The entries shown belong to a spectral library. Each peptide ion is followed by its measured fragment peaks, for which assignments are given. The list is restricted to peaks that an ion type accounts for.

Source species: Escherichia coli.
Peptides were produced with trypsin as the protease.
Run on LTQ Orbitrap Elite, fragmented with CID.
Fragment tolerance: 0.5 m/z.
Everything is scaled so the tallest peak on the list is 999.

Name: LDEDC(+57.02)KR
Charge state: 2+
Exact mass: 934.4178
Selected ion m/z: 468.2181
mz Height assignment
156.93 113 y1-H2O
174.95 440 y1
200.94 419 a2
228.95 804 b2
303.07 188 y2
340.03 96 b3-H2O
354.10 685 y5++
358.05 166 b3
411.69 999 y6++
459.37 633 p-H2O++
463.15 696 y3
464.04 126 y3 isotope
578.20 662 y4
579.21 191 y4 isotope
707.20 762 y5
708.23 263 y5 isotope
805.18 78 y6-NH3
822.18 213 y6
823.19 71 y6 isotope
Estimated probability: 0.99

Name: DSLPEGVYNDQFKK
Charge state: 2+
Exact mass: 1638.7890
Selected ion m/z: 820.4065
mz Height assignment
298.15 108 b3-H2O
316.16 29 b3
422.19 33 y3
532.27 54 y4-H2O
550.22 235 y4
551.42 43 y4 isotope
662.83 999 y11++
665.26 82 y5
666.43 26 y5 isotope
670.22 31 a7
680.25 76 b7-H2O
698.21 62 b7
719.31 112 y12++
763.25 181 y13++
779.34 141 y6
780.29 28 y6 isotope
812.11 94 p-NH3++
924.41 21 y7-H2O
942.37 585 y7
943.31 221 y7 isotope
975.23 24 b9
1041.42 96 y8
1042.58 35 y8 isotope
1090.30 34 b10
1091.43 27 b10 isotope
1098.44 387 y9
1099.44 160 y9 isotope
1227.47 101 y10
1228.50 50 y10 isotope
1307.56 28 y11-NH3
1324.55 456 y11
1325.70 263 y11 isotope
Estimated probability: 0.99